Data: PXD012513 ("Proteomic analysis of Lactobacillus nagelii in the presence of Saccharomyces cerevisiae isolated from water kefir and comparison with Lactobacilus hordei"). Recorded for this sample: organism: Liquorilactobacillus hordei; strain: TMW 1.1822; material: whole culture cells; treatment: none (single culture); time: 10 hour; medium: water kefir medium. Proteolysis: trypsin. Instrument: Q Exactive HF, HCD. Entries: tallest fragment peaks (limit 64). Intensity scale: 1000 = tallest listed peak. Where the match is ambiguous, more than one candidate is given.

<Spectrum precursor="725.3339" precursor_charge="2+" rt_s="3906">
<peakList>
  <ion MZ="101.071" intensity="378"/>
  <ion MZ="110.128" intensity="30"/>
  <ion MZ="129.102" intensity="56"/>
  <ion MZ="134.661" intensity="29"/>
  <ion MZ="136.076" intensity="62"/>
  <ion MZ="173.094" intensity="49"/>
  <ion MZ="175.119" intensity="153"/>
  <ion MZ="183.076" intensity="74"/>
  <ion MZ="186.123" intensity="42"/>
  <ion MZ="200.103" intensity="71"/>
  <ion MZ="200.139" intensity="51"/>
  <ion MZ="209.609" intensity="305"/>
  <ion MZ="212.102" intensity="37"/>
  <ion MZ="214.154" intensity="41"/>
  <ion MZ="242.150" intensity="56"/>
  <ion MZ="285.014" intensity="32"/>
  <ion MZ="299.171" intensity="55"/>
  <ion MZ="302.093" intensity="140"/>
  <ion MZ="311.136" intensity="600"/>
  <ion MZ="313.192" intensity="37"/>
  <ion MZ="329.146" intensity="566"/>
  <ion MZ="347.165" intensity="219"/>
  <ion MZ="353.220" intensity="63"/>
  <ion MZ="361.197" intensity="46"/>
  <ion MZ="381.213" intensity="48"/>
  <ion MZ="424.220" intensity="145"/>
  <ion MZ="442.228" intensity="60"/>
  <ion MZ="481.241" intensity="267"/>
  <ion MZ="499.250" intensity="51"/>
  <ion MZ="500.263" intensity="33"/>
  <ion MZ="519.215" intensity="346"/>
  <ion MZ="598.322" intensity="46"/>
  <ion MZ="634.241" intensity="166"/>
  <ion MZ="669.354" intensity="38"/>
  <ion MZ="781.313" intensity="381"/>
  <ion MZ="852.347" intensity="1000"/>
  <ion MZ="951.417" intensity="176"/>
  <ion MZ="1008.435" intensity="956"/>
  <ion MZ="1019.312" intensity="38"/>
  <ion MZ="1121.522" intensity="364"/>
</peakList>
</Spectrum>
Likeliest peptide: EAQLGVAFDGDGDR
Assignment confidence: near certain, 99%
Modified residues: none
Monoisotopic mass: 1448.6532 Da
Error: +0.0 ppm
Share of listed intensity explained: 86%
Bond coverage: 9 of 13
From protein: Phosphoglucosamine mutase (glmM, A0A3Q8CT85)
Protein positions: 234-247
Taxon: Liquorilactobacillus hordei
Stretches of unproven order: E1-Q3, G10-D11, G12-D13
Labelled peaks:
101.071,imm Q
173.094,a2
175.119,y1
183.076,b2-H2O
200.103,AQ internal
214.154,QL-CO internal
242.150,QL internal
299.171,QLG internal
311.136,b3-H2O
329.146,b3
347.165,y3
424.220,b4-H2O
442.228,b4
481.241,b5-H2O
499.250,b5
519.215,y5
598.322,b6
634.241,y6
669.354,b7
781.313,y7
852.347,y8
951.417,y9
1008.435,y10
1121.522,y11